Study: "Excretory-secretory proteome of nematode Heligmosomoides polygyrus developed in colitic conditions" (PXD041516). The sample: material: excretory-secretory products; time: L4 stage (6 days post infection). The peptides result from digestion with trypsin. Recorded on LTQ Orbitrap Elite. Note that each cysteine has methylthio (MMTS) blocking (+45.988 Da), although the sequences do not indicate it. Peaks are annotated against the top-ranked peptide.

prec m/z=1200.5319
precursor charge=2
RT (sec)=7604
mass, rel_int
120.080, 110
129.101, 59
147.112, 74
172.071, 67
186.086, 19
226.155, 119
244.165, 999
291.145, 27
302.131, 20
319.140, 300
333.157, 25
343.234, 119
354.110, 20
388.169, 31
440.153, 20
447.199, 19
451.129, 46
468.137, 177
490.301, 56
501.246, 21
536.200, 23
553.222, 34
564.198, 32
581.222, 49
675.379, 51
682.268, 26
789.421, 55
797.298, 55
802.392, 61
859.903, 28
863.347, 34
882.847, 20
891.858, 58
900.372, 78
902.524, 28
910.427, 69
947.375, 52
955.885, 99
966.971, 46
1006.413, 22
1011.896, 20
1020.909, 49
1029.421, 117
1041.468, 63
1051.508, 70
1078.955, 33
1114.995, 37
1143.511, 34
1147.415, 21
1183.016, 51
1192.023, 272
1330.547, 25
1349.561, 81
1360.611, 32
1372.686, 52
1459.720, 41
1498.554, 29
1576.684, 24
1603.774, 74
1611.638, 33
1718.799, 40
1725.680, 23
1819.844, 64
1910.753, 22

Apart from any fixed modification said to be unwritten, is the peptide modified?
No, none.

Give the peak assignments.
147.112 = y1 +K, 244.165 = y2 +P, 343.234 = y3 +V, 490.301 = y4 +F, 675.379 = y6 +GQ, 789.421 = y7 +N, 1051.508 = y9 +CL, 1372.686 = y12 +HAL, 1459.720 = y13 +S, 1603.774 = y15 +GS, 802.392 = y15++, 1718.799 = y16 +D, 859.903 = y16++, 1819.844 = y17 +T, 910.427 = y17++, 966.971 = y18++ +I, 1041.468 = y19++ +C, 1114.995 = y20++ +F, 1143.511 = y21++ +G, 172.071 = b2 +NG, 319.140 = b3 +F, 468.137 = b4 +C, 581.222 = b5 +I, 682.268 = b6 +T, 797.298 = b7 +D, 1349.561 = b13, 1498.554 = b14 +C, 1611.638 = b15 +L, 1725.680 = b16 +N, 863.347 = b16++, 891.858 = b17++ +G, 1910.753 = b18 +Q, 955.885 = b18++, 1029.421 = b19++ +F, 1078.955 = b20++ +V, 129.101 = y1-H2O, 226.155 = y2-H2O, 564.198 = b5-NH3, 882.847 = b17-H2O++, 947.375 = b18-NH3++, 1020.909 = b19-NH3++, 291.145 = a3, 553.222 = a5, 1192.023 = parent-NH3++, 186.086 = internal GQ, 333.157 = internal GQF, 447.199 = internal NGQF, 120.080 = imm. F

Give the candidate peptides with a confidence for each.
NGFCITDGSSHALCLNGQFVPK 99%

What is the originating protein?
Sushi domain-containing protein (HPBE_LOCUS13571, A0A183FY74), residues 52 to 73.

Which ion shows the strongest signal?
Identity of m/z 244.165: y2 - the last 2 residues (PK), charge 1+.